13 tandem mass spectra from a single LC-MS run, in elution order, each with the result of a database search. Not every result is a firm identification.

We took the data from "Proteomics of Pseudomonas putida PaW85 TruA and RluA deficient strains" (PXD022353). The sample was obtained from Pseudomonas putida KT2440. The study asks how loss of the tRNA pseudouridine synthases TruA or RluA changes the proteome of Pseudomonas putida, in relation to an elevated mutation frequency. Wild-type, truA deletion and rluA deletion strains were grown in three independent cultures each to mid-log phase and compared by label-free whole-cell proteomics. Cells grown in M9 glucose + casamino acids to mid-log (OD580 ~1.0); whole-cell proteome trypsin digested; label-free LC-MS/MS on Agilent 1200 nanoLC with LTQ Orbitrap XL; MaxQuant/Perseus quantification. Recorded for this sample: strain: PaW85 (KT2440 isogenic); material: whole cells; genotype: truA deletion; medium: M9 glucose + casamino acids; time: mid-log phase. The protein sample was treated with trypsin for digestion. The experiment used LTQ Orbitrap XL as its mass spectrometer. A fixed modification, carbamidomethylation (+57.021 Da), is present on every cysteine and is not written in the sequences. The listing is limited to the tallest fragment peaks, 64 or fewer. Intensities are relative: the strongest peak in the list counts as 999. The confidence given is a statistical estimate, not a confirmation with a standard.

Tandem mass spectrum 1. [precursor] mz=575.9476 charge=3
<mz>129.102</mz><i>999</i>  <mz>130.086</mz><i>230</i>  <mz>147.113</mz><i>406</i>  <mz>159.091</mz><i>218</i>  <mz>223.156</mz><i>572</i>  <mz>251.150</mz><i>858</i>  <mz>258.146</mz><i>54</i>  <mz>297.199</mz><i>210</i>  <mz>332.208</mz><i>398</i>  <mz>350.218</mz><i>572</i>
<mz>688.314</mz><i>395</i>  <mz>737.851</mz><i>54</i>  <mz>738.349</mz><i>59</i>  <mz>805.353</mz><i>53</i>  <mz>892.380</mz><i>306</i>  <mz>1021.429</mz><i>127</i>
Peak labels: 147.113 is y1, 805.353 is y6, 892.380 is y7, 1021.429 is y8, 688.314 is y11++, 737.851 is y12++, 251.150 is b2, 350.218 is b3, 129.102 is y1-H2O, 130.086 is y1-NH3, 332.208 is b3-H2O, 223.156 is a2, 258.146 is internal EK, 159.091 is immonium W, 738.349 is y12++ isotope
Proposed peptide: HLVPEKESDNENWK isolated at M+1 (confidence 0.90)

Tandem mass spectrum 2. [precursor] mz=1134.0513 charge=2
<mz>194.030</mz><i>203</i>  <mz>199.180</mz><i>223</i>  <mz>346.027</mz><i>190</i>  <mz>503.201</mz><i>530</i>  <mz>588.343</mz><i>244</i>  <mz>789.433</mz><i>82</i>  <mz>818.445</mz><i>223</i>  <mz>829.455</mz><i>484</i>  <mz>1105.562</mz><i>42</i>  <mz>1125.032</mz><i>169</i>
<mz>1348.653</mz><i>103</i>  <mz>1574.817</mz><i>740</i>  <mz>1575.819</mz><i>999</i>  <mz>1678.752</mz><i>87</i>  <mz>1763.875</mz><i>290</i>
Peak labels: 588.343 is y6, 1763.875 is y17, 503.201 is b4, 1678.752 is b15, 1125.032 is parent-NH3++
Proposed peptide: RCADGVTTYNLNTPDAVAATR isolated at M+1 (confidence 0.60)

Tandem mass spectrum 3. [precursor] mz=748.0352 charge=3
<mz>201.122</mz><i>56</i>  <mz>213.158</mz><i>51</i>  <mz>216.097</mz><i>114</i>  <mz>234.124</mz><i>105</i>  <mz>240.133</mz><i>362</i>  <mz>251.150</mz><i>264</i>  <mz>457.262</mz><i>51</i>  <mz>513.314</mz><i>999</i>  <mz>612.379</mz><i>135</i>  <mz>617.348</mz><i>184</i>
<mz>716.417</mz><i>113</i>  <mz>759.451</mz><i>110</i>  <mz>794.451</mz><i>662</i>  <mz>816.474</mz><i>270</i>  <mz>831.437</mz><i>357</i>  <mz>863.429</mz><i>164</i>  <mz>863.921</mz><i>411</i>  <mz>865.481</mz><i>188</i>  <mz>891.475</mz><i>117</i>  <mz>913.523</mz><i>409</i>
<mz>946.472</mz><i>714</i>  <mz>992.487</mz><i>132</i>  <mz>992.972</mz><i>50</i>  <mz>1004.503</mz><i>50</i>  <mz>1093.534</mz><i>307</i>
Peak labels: 617.348 is y5, 716.417 is y6, 831.437 is y7, 946.472 is y8, 1093.534 is y9, 992.487 is y17++, 240.133 is b2-H2O
Proposed peptide: EKFEKGEVSNFDDVEELVK isolated at M+1 (confidence 0.90)

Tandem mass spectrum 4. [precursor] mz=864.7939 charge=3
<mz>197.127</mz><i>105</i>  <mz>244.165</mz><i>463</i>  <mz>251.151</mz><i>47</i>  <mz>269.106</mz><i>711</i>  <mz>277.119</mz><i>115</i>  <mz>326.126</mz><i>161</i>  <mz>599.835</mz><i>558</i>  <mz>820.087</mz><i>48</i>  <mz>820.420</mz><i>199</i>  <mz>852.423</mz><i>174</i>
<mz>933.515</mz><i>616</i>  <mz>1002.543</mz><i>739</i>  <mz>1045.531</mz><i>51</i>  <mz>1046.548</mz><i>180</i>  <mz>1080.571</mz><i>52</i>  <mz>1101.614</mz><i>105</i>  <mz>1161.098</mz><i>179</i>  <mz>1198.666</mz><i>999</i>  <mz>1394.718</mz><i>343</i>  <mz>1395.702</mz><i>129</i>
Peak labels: 1002.543 is y10, 1101.614 is y11, 1198.666 is y12, 599.835 is y12++, 251.151 is b2, 933.515 is b9, 1080.571 is b10, 1394.718 is b13, 1045.531 is b20++, 197.127 is internal PV, 277.119 is internal FE
Proposed peptide: LHLVDLNGAFEGQPVN[Deamidated]GEVVTAIAK (confidence 0.75)

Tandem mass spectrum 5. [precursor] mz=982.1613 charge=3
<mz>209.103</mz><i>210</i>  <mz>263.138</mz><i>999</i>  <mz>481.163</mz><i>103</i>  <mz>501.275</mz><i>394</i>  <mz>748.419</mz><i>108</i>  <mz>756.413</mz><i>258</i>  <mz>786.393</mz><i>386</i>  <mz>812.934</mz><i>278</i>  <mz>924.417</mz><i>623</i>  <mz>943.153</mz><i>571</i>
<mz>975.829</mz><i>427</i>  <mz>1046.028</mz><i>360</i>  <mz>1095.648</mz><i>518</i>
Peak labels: 1095.648 is y10, 748.419 is y13++, 812.934 is y14++, 943.153 is y24+++, 924.417 is b15++, 975.829 is parent-NH3+++
Proposed peptide: DRLMEQLYPGDEERDPNVIEVLVGR isolated at M+2 (confidence 0.60)

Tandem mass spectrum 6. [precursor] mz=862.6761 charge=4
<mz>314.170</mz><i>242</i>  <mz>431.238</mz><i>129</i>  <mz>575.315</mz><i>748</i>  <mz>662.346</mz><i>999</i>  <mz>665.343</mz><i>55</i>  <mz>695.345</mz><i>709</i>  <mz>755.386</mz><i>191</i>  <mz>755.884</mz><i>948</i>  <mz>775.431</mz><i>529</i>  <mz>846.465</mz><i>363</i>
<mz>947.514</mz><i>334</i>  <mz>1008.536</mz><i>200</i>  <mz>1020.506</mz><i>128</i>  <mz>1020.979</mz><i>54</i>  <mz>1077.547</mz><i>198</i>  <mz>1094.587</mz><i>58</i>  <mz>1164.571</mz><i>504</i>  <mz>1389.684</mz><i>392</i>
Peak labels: 431.238 is y3, 1020.506 is y8, 1077.547 is y9, 1164.571 is y10, 1389.684 is y12, 695.345 is y12++, 1020.979 is b18-H2O++
Proposed peptide: QSGTVKWFNDEKGYGFITPQSGDDLFVHFK (confidence 0.40); or QSGVVKWFNDEKGYGFITPQSGDDLFVHFK isolated at M+2 (confidence 0.10); or QTGTVKWFNDEKGFGFITPQSGDDLFVHFK isolated at M+2 (confidence 0.05)
More than one sequence is compatible with the scan.

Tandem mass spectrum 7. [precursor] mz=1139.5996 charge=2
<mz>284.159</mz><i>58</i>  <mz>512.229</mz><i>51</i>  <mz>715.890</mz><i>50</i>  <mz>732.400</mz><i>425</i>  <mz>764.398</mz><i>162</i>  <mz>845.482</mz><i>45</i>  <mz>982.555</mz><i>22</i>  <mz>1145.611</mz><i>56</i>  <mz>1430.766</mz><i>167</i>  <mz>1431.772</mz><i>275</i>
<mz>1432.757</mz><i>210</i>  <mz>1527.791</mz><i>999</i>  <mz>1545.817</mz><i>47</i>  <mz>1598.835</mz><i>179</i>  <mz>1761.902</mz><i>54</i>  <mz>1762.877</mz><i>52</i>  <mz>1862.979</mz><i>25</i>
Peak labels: 732.400 is y6, 845.482 is y7, 982.555 is y8, 1145.611 is y9, 1430.766 is y12, 1527.791 is y13, 764.398 is y13++, 1598.835 is y14, 1761.902 is y15, 1862.979 is y16, 1545.817 is b14, 284.159 is b3-H2O, 1431.772 is y12 isotope
Proposed peptide: TLSLTYAPGEVYHLPAEFLR isolated at M+1 (confidence 0.90)

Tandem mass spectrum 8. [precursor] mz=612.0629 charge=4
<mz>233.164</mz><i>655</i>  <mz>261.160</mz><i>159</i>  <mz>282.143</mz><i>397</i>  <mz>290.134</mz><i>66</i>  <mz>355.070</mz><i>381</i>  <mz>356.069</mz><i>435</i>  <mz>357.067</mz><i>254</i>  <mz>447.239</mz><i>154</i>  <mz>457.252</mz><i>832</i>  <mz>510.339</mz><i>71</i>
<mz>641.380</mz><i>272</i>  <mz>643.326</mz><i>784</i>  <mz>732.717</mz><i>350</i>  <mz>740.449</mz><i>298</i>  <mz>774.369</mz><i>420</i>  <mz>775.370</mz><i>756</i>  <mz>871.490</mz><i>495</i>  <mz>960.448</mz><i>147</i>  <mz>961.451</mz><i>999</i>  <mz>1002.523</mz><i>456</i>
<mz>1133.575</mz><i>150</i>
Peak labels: 510.339 is y4, 641.380 is y5, 740.449 is y6, 871.490 is y7, 1002.523 is y8, 1133.575 is y9, 282.143 is b3-NH3
Proposed peptide: QAVAGTGGANKEQVMMMVMHLLK isolated at M+1 (confidence 0.90)

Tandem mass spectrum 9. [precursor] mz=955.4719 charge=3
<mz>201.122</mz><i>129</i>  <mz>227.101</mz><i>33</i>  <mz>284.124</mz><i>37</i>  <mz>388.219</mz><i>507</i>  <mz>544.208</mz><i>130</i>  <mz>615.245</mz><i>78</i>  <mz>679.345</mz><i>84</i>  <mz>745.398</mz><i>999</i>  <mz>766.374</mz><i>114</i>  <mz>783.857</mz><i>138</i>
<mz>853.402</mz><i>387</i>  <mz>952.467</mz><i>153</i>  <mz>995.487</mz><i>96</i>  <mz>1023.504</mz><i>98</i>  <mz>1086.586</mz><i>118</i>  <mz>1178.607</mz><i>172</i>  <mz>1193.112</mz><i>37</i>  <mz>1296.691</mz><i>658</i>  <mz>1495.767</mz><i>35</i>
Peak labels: 388.219 is y4, 679.345 is y7, 766.374 is y8, 853.402 is y9, 952.467 is y10, 1023.504 is y11, 783.857 is y16++, 201.122 is b2, 1296.691 is b12, 227.101 is internal PE, 284.124 is internal PEG, 544.208 is internal PEGME, 615.245 is internal PEGMEA
Proposed peptide: SILSEALFNHLAPEGMEAVSSGSFPSGK isolated at M+2 (confidence 0.90)

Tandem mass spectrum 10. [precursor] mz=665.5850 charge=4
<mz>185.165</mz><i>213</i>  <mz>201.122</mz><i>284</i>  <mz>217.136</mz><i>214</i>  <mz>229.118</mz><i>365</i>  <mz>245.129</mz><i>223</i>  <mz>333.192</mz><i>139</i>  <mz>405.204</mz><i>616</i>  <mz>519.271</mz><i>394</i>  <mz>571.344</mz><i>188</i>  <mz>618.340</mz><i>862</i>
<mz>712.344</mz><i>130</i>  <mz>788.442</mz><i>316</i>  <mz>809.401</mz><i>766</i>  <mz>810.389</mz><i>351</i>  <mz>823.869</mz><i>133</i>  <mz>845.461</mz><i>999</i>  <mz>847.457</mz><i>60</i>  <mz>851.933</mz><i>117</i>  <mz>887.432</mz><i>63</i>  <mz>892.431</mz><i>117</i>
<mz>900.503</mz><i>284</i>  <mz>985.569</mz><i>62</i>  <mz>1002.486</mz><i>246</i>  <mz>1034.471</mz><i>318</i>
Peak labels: 333.192 is y2, 712.344 is y5, 809.401 is y6, 405.204 is y6++, 571.344 is b5, 900.503 is b8, 851.933 is b15++
Proposed peptide: KLLSELTDIDMDKEAFPFMTWK isolated at M+1 (confidence 0.90)

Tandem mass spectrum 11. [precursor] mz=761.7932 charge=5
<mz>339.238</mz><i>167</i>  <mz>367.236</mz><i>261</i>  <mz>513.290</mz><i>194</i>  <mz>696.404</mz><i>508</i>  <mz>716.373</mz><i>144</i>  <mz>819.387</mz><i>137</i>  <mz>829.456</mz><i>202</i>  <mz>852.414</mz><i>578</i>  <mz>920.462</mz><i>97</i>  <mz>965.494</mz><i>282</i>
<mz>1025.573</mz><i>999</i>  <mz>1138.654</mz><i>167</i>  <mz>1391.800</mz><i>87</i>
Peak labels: 716.373 is y6, 829.456 is y7, 1025.573 is y9, 513.290 is y9++, 1138.654 is y10, 1391.800 is y13, 696.404 is y13++, 367.236 is internal PGVL
Proposed peptide: IFSGSATTFGSEPNTQASLVDLGMPGVLPVLNEQAVR isolated at M+2 (confidence 0.30); or IFSGSATTFGSEPNTQASLVDLGMPGVLPVLNQEAVR isolated at M+2 (confidence 0.30)
More than one sequence is compatible with the scan.

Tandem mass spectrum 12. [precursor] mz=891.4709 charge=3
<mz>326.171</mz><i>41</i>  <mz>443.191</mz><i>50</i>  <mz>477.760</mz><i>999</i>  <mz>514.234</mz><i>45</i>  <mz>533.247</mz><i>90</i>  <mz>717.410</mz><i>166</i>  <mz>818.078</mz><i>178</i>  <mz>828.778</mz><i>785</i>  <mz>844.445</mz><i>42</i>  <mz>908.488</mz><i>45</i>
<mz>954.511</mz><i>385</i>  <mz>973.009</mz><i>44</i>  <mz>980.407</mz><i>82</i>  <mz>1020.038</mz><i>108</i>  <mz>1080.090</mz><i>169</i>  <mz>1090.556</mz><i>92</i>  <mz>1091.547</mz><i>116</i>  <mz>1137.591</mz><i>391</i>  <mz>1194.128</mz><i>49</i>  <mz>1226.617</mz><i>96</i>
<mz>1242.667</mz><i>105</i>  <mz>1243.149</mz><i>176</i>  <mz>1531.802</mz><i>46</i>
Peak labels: 954.511 is y8, 477.760 is y8++, 973.009 is y17++, 1080.090 is y19++, 1137.591 is y20++, 1194.128 is y21++, 1242.667 is y22++, 828.778 is y22+++, 908.488 is b17++, 326.171 is internal PID
Proposed peptide: TSPIDTLEQHLLAALDPAPQETRR (confidence 0.90)

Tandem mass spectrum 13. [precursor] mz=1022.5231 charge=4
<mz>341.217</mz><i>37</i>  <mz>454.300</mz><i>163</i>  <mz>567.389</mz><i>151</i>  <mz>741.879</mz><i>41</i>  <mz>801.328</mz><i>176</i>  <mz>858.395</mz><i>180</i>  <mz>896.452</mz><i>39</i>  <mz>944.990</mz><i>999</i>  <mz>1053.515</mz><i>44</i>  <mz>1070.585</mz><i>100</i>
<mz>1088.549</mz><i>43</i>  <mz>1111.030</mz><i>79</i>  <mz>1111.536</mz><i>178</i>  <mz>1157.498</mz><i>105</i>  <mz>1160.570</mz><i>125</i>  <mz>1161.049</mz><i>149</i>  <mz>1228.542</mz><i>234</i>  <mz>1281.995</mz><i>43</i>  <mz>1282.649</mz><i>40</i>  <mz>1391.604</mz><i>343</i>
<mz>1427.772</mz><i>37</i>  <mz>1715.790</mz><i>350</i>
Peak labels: 896.452 is y7, 1282.649 is y11, 944.990 is y17++, 1053.515 is y19++, 1111.030 is y20++, 1160.570 is y21++, 741.879 is b15++, 1111.536 is y20++ isotope
Proposed peptide: LFTVTTAGESHGPALVAIVDGCPPGLEISLADLQHDLDR isolated at M+2 (confidence 0.35); or LFTVTTAGESHGPALVAIVDGCPPGLELSLADLQHDLDR isolated at M+2 (confidence 0.15); or LFTVTTAGESHGPALVAIVDGCPPGLEITLGDLQHDLDR isolated at M+2 (confidence 0.10)